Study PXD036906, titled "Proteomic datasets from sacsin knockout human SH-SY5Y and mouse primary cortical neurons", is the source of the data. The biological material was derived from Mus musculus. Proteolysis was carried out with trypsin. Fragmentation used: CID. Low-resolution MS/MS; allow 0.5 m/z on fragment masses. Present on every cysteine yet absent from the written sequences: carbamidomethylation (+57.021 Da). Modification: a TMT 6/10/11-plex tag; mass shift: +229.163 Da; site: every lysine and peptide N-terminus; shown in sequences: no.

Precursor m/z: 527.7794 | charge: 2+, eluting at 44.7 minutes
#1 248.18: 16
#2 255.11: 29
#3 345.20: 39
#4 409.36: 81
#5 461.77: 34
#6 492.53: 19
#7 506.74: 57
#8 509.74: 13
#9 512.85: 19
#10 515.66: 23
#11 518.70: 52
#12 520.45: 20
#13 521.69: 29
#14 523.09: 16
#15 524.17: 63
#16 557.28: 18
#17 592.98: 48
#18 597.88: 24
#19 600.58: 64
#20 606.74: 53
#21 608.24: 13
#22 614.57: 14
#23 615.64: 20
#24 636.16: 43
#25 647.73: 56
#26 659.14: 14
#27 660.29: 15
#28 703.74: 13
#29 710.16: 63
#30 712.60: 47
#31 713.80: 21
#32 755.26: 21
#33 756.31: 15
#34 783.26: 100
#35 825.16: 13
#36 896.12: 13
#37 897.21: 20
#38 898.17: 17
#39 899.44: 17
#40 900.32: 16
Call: DSGFFPR
Confidence: 85%
Chemical formula: C46[13C]4H72N11[15N]O13
Monoisotopic mass: 1053.5446 Da
Intensity explained: 26%
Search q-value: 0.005
Observed mass: 1053.544 Da
Assignments: 255.11 y2-NH3, 345.20 b1, 518.70 precursor-H2O++, 636.16 b4, 710.16 y6, 783.26 b5